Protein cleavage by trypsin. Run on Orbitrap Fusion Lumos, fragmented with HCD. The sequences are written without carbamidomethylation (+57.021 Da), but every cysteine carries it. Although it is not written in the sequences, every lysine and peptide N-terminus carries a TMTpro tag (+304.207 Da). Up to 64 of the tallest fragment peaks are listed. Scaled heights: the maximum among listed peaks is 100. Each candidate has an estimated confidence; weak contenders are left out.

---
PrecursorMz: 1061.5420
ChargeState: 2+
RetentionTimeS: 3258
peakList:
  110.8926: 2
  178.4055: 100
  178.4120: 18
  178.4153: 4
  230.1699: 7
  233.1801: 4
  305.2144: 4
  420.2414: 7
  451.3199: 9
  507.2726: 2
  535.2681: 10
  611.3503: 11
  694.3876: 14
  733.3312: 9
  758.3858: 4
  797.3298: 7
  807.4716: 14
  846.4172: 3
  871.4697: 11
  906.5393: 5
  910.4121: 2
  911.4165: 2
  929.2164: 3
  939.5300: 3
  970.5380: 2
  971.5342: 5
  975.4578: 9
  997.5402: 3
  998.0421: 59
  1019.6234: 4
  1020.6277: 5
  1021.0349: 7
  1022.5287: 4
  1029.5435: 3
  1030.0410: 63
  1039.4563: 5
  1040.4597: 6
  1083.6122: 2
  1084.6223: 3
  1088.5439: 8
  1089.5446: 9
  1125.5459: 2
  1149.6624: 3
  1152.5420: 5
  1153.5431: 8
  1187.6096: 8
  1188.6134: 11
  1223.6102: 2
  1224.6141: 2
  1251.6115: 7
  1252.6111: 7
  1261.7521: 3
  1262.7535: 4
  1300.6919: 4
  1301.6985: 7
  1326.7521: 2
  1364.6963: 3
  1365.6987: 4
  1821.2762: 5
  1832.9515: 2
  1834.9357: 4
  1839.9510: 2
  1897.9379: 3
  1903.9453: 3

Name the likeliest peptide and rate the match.
1) DDM(ox)DLELVLM(ox)CK - secure

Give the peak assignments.
305.2144 = intact tag | 420.2414 = b1 | 451.3199 = y1 | 507.2726 = a2 | 535.2681 = b2 | 611.3503 = y2 | 694.3876 = y3-CH4SO | 733.3312 = b4-CH4SO | 758.3858 = y3 | 797.3298 = b4 | 807.4716 = y4-CH4SO | 846.4172 = b5-CH4SO | 871.4697 = y4 | 906.5393 = y5-CH4SO | 910.4121 = b5 | 970.5380 = y5 | 975.4578 = b6-CH4SO | 1019.6234 = y6-CH4SO | 1020.6277 = y6-CH4SO+i | 1029.5435 = prec-CH4SO²⁺ | 1039.4563 = b6 | 1040.4597 = b6+i | 1083.6122 = y6 | 1084.6223 = y6+i | 1088.5439 = b7-CH4SO | 1089.5446 = b7-CH4SO+i | 1152.5420 = b7 | 1187.6096 = b8-CH4SO | 1188.6134 = b8-CH4SO+i | 1223.6102 = a8 | 1224.6141 = a8+i | 1251.6115 = b8 | 1252.6111 = b8+i | 1261.7521 = y8-CH4SO | 1262.7535 = y8-CH4SO+i | 1300.6919 = b9-CH4SO | 1364.6963 = b9 | 1365.6987 = b9+i

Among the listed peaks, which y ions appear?
y1, y2, y3, y4, y5 and y6.

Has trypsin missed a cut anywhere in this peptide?
Zero missed sites.